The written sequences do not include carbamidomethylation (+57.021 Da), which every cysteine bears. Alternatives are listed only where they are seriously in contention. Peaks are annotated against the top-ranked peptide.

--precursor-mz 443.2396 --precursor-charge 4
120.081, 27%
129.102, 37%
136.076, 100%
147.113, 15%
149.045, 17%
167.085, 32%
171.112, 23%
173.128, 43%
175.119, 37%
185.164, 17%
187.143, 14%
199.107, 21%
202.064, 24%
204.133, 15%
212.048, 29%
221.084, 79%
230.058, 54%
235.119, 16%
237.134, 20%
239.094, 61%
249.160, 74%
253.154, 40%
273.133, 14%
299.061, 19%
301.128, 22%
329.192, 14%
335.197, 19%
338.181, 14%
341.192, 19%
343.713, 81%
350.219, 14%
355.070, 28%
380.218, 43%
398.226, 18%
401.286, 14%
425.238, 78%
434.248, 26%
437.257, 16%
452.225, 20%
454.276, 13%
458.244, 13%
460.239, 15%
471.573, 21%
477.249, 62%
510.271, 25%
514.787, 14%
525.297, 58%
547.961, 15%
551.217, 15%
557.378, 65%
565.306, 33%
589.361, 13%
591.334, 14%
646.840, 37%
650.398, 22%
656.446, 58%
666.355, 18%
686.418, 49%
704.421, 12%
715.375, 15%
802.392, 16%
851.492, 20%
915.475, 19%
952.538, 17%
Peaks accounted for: 175.119 (y1 +R), 338.181 (y2 +Y), 437.257 (y3 +V), 802.392 (y6 +NNH), 915.475 (y7 +L), 458.244 (y7^2+), 514.787 (y8^2+ +I), 565.306 (y9^2+ +T), 646.840 (y10^2+ +Y), 715.375 (y11^2+ +H), 477.249 (y11^3+), 510.271 (y12^3+ +V), 547.961 (y13^3+ +I), 350.219 (internal IVH), 136.076 (immonium Y)
Candidate: GAIVHYTILNNHVYR, very high, 99%
Elemental formula: C81H124N24O21
Mass error: -4.5 ppm
Backbone bonds with an ion: 11 of 14
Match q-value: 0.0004
Protein match: Protein O-glucosyltransferase 3 (POGLUT3, Q7Z4H8)

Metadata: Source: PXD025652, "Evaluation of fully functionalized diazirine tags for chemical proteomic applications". The biological material was derived from Homo sapiens. Proteins were proteolysed with trypsin. Instrument = Orbitrap Fusion Lumos; fragmentation = HCD.